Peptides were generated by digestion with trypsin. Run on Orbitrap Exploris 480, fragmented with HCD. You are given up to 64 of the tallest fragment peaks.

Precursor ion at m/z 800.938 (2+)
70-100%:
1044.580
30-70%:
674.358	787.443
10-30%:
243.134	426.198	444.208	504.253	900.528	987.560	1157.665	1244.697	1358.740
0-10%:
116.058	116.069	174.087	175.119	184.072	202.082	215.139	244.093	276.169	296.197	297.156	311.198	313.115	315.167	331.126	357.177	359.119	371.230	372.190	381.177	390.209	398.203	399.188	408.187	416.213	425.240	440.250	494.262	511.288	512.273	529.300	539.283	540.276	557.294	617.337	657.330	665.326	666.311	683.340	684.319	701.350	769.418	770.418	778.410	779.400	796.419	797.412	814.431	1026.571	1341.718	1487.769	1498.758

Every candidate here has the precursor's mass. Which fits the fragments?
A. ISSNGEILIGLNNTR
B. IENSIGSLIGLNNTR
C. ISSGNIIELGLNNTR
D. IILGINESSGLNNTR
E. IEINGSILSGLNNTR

IENSIGSLIGLNNTR, listed as B.

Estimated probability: 99%
Fragment ions: NS-CO internal at 174.087 | y_1 at 175.119 | NS-H2O internal at 184.072 | NS internal at 202.082 | a_2 at 215.139 | b_2 at 243.134 | EN internal at 244.093 | y_2 at 276.169 | NSI-H2O internal at 297.156 | ENS-H2O internal at 313.115 | NSI internal at 315.167 | ENS internal at 331.126 | b_3 at 357.177 | IGSL internal at 371.230 | NSIG internal at 372.190 | y_3 at 390.209 | a_4 at 416.213 | b_4-H2O at 426.198 | b_4 at 444.208 | y_4 at 504.253 | a_5 at 529.300 | b_5-H2O at 539.283 | b_5 at 557.294 | y_5 at 617.337 | y_6-NH3 at 657.330 | y_6 at 674.358 | b_7-H2O at 683.340 | b_7-NH3 at 684.319 | b_7 at 701.350 | y_7-NH3 at 770.418 | y_7 at 787.443 | b_8-H2O at 796.419 | b_8-NH3 at 797.412 | b_8 at 814.431 | y_8 at 900.528 | y_9 at 987.560 | y_10-H2O at 1026.571 | y_10 at 1044.580 | y_11 at 1157.665 | y_12 at 1244.697 | y_13-NH3 at 1341.718 | y_13 at 1358.740 | y_14 at 1487.769